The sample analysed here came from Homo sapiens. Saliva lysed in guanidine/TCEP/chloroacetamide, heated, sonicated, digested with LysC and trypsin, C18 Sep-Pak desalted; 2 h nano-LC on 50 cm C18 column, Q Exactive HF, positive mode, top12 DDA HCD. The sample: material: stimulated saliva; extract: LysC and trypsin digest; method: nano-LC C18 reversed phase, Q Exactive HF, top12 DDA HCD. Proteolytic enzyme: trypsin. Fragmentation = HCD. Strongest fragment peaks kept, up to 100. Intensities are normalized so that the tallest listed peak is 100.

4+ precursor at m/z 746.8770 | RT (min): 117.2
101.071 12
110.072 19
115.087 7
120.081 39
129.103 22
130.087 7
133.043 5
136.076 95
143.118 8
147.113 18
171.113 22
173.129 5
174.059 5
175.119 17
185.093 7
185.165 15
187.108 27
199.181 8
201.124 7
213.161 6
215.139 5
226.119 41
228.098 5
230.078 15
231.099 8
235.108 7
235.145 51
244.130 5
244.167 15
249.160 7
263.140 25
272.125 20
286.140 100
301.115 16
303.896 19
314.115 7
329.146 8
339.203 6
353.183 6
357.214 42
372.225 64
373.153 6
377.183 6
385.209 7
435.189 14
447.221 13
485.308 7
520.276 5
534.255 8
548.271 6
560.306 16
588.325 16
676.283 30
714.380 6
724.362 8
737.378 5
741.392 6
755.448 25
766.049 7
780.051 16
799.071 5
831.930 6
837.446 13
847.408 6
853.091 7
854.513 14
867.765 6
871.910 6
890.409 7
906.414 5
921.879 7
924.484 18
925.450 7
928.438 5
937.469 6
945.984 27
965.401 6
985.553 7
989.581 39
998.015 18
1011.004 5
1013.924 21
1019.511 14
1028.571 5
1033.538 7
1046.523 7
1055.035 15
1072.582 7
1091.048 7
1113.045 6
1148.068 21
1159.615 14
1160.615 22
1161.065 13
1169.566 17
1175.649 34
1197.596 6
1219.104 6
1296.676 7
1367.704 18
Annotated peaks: 147.11 y1 +K, 372.23 y3 +PQ, 485.31 y4 +L, 755.45 y7 +GVN, 854.51 y8 +V, 985.55 y9 +M, 1072.58 y10 +S, 1159.62 y11 +S, 1296.68 y12 +H, 1367.70 y13 +A, 945.98 y18++, 1019.51 y19++ +F, 1055.04 y20++ +A, 1169.57 y22++ +ND, 780.05 y22+++, 1219.10 y23++ +V, 171.11 b2 +LG, 286.14 b3 +D, 385.21 b4 +V, 548.27 b5 +Y, 129.10 y1-H2O, 130.09 y1-NH3, 937.47 y18-NH3++, 1011.00 y19-NH3++, 1046.52 y20-NH3++, 1161.07 y22-NH3++, 143.12 a2, 357.21 a4, 520.28 a5, 226.12 internal PQ, 230.08 internal ND, 235.15 internal VY-CO, 263.14 internal VY, 272.13 internal GDV, 301.12 internal NDA, 329.15 internal VND, 339.20 internal LPQ, 377.18 internal YVN, 435.19 internal GDVY, 101.07 immonium Q, 110.07 immonium H, 120.08 immonium F, 136.08 immonium Y
Proposed peptides:
* LGDVYVNDAFGTAHR[Deamidated]AHSSMVGVNLPQK: tentative
* LGDVYVN[Deamidated]DAFGTAHRAHSSMVGVNLPQK: speculative
Too few site-determining ions to place the modification firmly.
Protein: Phosphoglycerate kinase 1 (PGK1, P00558)
Residues: 157-184
Protein's organism: Homo sapiens
Precursor neutral mass: 2983.479 Da